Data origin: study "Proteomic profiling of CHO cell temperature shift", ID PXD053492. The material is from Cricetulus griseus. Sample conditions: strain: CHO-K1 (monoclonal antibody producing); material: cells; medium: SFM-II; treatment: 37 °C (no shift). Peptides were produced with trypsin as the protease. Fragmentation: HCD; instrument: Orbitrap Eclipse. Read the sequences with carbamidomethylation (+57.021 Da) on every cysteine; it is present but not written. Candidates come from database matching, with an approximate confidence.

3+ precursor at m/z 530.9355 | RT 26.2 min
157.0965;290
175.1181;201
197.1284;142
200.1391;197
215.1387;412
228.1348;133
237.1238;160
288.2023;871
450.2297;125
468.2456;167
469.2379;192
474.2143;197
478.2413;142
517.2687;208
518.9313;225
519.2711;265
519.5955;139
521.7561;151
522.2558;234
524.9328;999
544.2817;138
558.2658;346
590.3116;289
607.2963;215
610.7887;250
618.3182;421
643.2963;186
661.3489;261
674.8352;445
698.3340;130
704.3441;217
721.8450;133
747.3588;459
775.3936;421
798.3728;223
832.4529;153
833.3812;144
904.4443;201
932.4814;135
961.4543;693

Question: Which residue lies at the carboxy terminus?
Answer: Arginine [R].

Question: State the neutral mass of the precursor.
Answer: 1589.785 Da; that is (m/z − 1.00728) times 3.

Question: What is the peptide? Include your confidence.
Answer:
  EIKDTEKETNDLR, probability 0.99

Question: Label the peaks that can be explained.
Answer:
- 524.93: precursor-18(3+)
- 288.20: y2
- 747.36: y6
- 674.84: y11(2+)
- 618.32: y5
- 215.14: a2
- 610.79: y10(2+)
- 517.27: y4
- 175.12: y1
- 474.21: int. KDTE
- 643.30: b11-18(2+)
- 468.25: b4-18
- 478.24: b8-18(2+)
- 698.33: b6-18
- 450.23: y11(3+)
Likely interfering peptide: VGENADSQIK, 2+, precursor 530.77. Ions: b2 157.10, y5 590.31, y6 661.35, y7 775.39, y9 961.45